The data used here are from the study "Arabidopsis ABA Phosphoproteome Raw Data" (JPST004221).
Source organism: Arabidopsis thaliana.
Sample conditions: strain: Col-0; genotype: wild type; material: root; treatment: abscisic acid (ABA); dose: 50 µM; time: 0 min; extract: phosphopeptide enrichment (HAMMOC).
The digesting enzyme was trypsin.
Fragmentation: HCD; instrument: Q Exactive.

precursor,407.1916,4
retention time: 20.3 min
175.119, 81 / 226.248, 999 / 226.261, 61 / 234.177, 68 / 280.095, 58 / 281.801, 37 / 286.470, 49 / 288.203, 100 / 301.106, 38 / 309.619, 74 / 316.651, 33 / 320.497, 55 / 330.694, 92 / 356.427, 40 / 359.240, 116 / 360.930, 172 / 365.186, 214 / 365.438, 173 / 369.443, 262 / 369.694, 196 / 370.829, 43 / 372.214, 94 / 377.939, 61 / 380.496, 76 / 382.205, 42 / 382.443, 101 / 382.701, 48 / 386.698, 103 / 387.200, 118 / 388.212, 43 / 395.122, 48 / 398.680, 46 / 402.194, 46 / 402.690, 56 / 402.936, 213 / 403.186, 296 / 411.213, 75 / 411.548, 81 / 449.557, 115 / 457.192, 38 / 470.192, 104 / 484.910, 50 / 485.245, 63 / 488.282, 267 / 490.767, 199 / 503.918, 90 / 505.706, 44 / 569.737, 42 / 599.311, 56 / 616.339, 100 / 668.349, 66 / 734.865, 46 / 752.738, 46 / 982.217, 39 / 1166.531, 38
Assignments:
* 403.19 = p-NH3 4+ isotope
* 488.28 = y4
* 369.44 = y13 4+
* 402.94 = p-NH3 4+
* 490.77 = y9 2+
* 369.69 = y13 4+ isotope
* 359.24 = y3
* 449.56 = y12 3+
* 470.19 = b8 2+
* 616.34 = y5
* 288.20 = y2
* 175.12 = y1
* 411.55 = y11 3+ isotope
* 411.21 = y11 3+
* 280.10 = b2
* 599.31 = y5-NH3
* 402.69 = p-H2O 4+
* 395.12 = b3
* 505.71 = b9 2+
* 569.74 = b10 2+
Putative peptide: C[+47.9847]KDNHGVHAQEALR 85%
Precursor mass error: -0.2 ppm
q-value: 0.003
Measured neutral mass: 1624.737 Da
Stretches of unproven order: N4-H5, G6-H8